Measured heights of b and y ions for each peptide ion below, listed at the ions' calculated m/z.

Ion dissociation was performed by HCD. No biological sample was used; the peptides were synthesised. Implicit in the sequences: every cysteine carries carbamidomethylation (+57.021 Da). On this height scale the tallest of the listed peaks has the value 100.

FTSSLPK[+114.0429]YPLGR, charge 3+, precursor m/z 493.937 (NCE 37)
175.12  11 = y1
221.64  11 = y4²⁺
232.14  10 = y2
249.12  14 = b2
303.17  1 = y5²⁺
345.22  14 = y3
423.19  2 = b4
442.28  100 = y4
472.77  52 = y7²⁺
529.31  2 = y8²⁺
536.27  1 = b5
605.34  42 = y5
616.34  2 = y10²⁺
847.48  11 = y6
944.53  28 = y7
1057.62  1 = y8

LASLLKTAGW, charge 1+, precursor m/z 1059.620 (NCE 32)
185.13  12 = b2
205.10  4 = y1
262.12  10 = y2
272.16  42 = b3
385.24  87 = b4
434.20  5 = y4
498.33  50 = b5
562.30  79 = y5
626.42  21 = b6
675.38  25 = y6
727.47  100 = b7
798.51  48 = b8
855.53  31 = b9
875.50  11 = y8

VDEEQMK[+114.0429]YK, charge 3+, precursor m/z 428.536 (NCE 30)
147.11  41 = y1
215.10  44 = b2
276.66  5 = y3²⁺
310.18  100 = y2
342.18  2 = y4²⁺
344.15  23 = b3
406.21  14 = y5²⁺
473.19  19 = b4
552.31  95 = y3
592.77  3 = y8²⁺
601.25  10 = b5
683.35  66 = y4
732.29  2 = b6
811.41  24 = y5
940.46  27 = y6

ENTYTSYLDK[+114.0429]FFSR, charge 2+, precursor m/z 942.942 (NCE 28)
175.12  9 = y1
244.09  17 = b2
262.15  22 = y2
345.14  34 = b3
409.22  21 = y3
508.20  8 = b4
556.29  31 = y4
609.25  8 = b5
638.82  4 = y9²⁺
689.34  11 = y10²⁺
696.28  4 = b6
770.88  16 = y11²⁺
798.43  32 = y5
821.40  19 = y12²⁺
859.35  3 = b7
878.42  4 = y13²⁺
913.45  57 = y6
972.43  2 = b8
1026.54  68 = y7
1087.46  4 = b9
1189.60  57 = y8
1276.63  92 = y9
1329.60  6 = b10
1377.68  100 = y10
1476.66  2 = b11
1540.74  25 = y11
1623.73  3 = b12
1641.79  5 = y12

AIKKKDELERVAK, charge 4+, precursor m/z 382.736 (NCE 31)
147.11  20 = y1
185.13  9 = b2
218.15  7 = y2
237.16  4 = y4²⁺
285.21  5 = b5²⁺
301.68  3 = y5²⁺
317.22  3 = y3
342.72  4 = b6²⁺
358.23  13 = y6²⁺
363.21  3 = y9³⁺
404.58  11 = b10³⁺
405.91  13 = y10³⁺
407.25  1 = b7²⁺
422.75  13 = y7²⁺
437.60  10 = b11³⁺
448.61  100 = y11³⁺
461.28  9 = b12³⁺
463.79  2 = b8²⁺
473.32  6 = y4
480.26  21 = y8²⁺
486.30  35 = y12³⁺
544.31  51 = y9²⁺
602.36  15 = y5
606.36  3 = b10²⁺
608.36  79 = y10²⁺
655.89  4 = b11²⁺
672.40  15 = y11²⁺
715.45  10 = y6
844.49  7 = y7
959.52  14 = y8
1087.61  5 = y9

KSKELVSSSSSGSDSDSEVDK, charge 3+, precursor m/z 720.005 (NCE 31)
147.11  17 = y1
216.13  9 = b2
262.14  31 = y2
344.23  7 = b3
361.21  25 = y3
386.73  6 = b7²⁺
430.25  8 = b8²⁺
473.27  6 = b4
473.76  10 = b9²⁺
490.25  10 = y4
491.20  7 = y9²⁺
563.23  7 = y11²⁺
577.28  40 = y5
586.36  17 = b5
685.42  33 = b6
690.34  9 = b14²⁺
692.31  28 = y6
772.46  17 = b7
779.34  66 = y7
859.49  16 = b8
894.37  62 = y8
946.52  16 = b9
981.40  63 = y9
1033.55  13 = b10
1038.42  100 = y10
1125.45  59 = y11
1212.49  31 = y12
1299.52  9 = y13

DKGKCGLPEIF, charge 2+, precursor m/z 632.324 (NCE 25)
166.09  9 = y1
244.13  6 = b2
279.17  13 = y2
428.72  2 = b8²⁺
429.25  4 = b4
493.24  32 = b9²⁺
505.27  28 = y4
549.78  100 = b10²⁺
574.81  8 = y10²⁺
589.28  2 = b5
759.38  34 = b7
835.40  2 = y7
856.43  2 = b8
985.48  16 = b9
1020.52  10 = y9
1098.56  4 = b10

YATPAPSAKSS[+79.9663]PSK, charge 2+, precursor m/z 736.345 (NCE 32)
147.11  6 = y1
234.14  2 = y2
235.11  100 = b2
331.20  23 = y3
336.16  40 = b3
433.21  2 = b4
484.73  98 = y9²⁺
498.20  3 = y4
504.25  7 = b5
520.24  16 = y10²⁺
568.77  65 = y11²⁺
585.23  8 = y5
619.29  34 = y12²⁺
654.81  2 = y13²⁺
713.32  7 = y6
784.36  8 = y7
871.39  12 = y8
968.44  94 = y9
1039.48  20 = y10
1136.53  66 = y11
1237.58  4 = y12
1308.62  1 = y13

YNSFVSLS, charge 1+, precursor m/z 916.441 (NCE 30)
219.13  7 = y2
278.11  100 = b2
365.15  93 = b3
405.23  5 = y4
512.21  41 = b4
611.28  12 = b5
698.31  10 = b6